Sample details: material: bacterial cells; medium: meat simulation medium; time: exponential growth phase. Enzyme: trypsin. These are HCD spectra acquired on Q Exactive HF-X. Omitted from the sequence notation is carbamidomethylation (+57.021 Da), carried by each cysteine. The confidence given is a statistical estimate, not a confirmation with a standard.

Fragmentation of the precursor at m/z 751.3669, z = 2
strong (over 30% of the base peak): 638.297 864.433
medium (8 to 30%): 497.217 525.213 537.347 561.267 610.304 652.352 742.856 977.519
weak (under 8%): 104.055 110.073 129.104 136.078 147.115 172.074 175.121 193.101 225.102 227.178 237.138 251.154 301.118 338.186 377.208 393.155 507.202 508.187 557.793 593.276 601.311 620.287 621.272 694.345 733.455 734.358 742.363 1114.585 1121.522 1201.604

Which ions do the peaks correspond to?
175.12 y1 +R | 652.35 y6 | 864.43 y8 +PD | 977.52 y9 +L | 1114.59 y10 +H | 557.79 y10^2 | 1201.60 y11 +S | 601.31 y11^2 | 694.35 y13^2 +GE | 172.07 b2 +NG | 301.12 b3 +E | 525.21 b5 +SH | 638.30 b6 +L | 507.20 b5-H2O | 508.19 b5-NH3 | 620.29 b6-H2O | 621.27 b6-NH3 | 497.22 a5 | 610.30 a6 | 742.36 precursor-H2O^2 | 742.86 precursor-NH3^2 | 225.10 internal SH | 251.15 internal HL | 338.19 internal SHL | 110.07 imm H

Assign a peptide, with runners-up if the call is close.
NGESHLPDGSFSVR [confident]

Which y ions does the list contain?
y1, y6, y8, y9, y10, y11 and y13.

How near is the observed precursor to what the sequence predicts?
Theoretical m/z = 751.3551, thus error = +15.7 ppm.